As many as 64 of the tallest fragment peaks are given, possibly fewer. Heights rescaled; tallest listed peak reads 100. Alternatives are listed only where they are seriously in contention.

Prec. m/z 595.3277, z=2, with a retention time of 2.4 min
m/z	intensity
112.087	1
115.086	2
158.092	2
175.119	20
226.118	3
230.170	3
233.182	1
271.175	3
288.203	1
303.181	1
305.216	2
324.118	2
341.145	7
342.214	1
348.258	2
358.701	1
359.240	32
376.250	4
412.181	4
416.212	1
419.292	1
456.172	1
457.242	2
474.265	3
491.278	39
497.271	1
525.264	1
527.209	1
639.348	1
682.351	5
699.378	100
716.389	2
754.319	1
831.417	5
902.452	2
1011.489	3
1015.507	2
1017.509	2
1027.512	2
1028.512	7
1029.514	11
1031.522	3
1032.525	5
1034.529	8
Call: [+304.2071]-ADPQDALR - very high
Mods: a TMTpro tag on the N-terminus
Molecular formula: C44[13C]7H85N13[15N]2O17
Intensity explained: 80%
Backbone bonds with an ion: 6 of 7
Taxon: Homo sapiens
Fragment assignments:
112.087	1	R-17 immonium
115.086	2	unassigned
158.092	2	y1-17
175.119	20	y1
226.118	3	internal-PQ
230.170	3	unassigned
233.182	1	unassigned
271.175	3	y2-17
288.203	1	y2
303.181	1	unassigned
305.216	2	intact tag
324.118	2	unassigned
341.145	7	internal-DPQ
342.214	1	y3-17
348.258	2	a1
358.701	1	unassigned
359.240	32	y3
376.250	4	b1
412.181	4	internal-PQDA
416.212	1	unassigned
419.292	1	unassigned
456.172	1	internal-DPQD
457.242	2	y4-17
474.265	3	y4
491.278	39	b2
497.271	1	unassigned
525.264	1	internal-PQDAL
527.209	1	unassigned
639.348	1	unassigned
682.351	5	y6-17
699.378	100	y6
716.389	2	b4
754.319	1	unassigned
831.417	5	b5
902.452	2	b6
1011.489	3	unassigned
1015.507	2	unassigned
1017.509	2	unassigned
1027.512	2	unassigned
1028.512	7	unassigned
1029.514	11	unassigned
1031.522	3	unassigned
1032.525	5	unassigned
1034.529	8	unassigned

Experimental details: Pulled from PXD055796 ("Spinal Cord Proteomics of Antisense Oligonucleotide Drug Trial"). Material from Homo sapiens was analysed. Conditions of this sample: run type: fraction series; material: spinal cord tissue; extract: high-pH reversed-phase peptide fraction; fraction: 43. Cleaved with trypsin. MS2 spectra: HCD, acquired on Orbitrap Astral.